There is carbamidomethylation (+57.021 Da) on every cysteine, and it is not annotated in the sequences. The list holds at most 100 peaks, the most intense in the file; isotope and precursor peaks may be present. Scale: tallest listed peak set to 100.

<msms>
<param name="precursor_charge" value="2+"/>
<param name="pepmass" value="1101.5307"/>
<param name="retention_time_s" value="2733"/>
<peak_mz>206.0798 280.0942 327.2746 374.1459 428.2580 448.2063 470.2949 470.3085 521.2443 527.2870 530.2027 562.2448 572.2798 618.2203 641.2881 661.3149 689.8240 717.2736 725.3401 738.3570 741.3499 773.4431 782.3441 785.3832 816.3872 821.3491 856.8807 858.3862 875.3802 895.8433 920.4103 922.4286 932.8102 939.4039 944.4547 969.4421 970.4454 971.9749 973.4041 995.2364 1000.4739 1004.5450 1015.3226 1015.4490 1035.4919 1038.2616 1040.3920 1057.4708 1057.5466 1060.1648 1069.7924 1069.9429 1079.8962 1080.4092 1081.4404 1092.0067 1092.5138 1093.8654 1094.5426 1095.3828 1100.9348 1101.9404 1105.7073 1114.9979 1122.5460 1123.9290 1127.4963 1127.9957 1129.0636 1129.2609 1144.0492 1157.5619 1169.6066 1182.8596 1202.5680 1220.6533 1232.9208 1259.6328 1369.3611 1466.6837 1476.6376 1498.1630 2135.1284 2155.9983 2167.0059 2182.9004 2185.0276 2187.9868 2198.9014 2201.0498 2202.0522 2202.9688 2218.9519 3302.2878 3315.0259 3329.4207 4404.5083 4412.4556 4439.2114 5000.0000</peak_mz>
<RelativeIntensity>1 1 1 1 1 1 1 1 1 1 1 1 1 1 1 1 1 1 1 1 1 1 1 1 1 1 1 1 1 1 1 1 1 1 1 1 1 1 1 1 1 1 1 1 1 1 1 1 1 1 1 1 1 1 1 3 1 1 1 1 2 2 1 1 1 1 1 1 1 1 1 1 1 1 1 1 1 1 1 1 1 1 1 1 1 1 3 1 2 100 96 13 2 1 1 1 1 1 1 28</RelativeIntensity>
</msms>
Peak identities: 448.2063 y4, 562.2448 y5, 661.3149 y6, 821.3491 y7, 920.4103 y8, 470.2949 b4, 816.3872 b7, 944.4547 b8, 572.2798 y10-H2O++, 858.3862 y15-NH3++, 327.2746 a3, 2202.0522 precursor
What it could be: {"LKIDGECQPQIVCVNEDGK": 0.60, "another sequence or form": 0.40}
Observed mass: 2201.047 Da

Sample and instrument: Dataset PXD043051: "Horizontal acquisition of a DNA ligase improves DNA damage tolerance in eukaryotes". The sample analysed here came from Adineta vaga. Conditions of this sample: material: whole animal soluble protein extract. Proteins were cut into peptides with trypsin. What were the spectra measured on? timsTOF Pro.